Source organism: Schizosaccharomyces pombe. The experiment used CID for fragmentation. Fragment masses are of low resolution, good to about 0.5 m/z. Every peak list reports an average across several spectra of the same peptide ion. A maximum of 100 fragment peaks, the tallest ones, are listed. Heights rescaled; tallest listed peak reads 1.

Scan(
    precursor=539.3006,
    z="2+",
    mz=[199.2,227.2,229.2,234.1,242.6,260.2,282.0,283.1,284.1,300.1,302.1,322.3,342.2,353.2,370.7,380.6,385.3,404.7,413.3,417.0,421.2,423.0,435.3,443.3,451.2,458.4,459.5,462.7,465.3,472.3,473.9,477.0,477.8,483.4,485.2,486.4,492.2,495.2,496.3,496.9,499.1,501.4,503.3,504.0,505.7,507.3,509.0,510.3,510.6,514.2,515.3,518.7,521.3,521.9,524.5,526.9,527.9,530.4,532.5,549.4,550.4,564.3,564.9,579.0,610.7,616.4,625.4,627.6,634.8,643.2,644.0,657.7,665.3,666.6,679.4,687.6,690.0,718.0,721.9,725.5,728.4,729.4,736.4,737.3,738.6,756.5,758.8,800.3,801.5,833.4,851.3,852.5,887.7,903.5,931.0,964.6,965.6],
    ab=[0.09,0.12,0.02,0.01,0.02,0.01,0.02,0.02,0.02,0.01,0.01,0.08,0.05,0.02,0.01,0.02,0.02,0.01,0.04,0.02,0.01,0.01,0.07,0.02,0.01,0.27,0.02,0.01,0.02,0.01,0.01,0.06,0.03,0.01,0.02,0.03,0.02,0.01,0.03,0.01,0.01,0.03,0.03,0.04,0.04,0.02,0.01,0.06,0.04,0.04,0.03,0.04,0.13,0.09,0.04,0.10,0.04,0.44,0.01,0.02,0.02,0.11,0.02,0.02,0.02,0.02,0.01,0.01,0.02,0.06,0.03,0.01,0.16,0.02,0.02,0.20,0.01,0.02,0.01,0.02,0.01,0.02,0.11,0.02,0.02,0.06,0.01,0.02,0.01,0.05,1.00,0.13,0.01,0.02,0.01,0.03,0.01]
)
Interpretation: ILDATEIFR
Certainty: confident
Could also be: nothing close
Mods: none | Formula: C49H80N12O15 | Calculated monoisotopic mass: 1076.5866 Da | Protein's organism: Schizosaccharomyces pombe
Ions assigned: 199.2 = a2, 227.2 = b2, 322.3 = y2, 342.2 = b3, 413.3 = b4, 435.3 = y3, 496.3 = b5-18, 514.2 = b5, 530.4 = parent-18^2, 564.3 = y4, 643.2 = b6, 665.3 = y5, 736.4 = y6, 737.3 = y6+i, 756.5 = b7, 833.4 = y7-18, 851.3 = y7, 903.5 = b8, 964.6 = y8, 965.6 = y8+i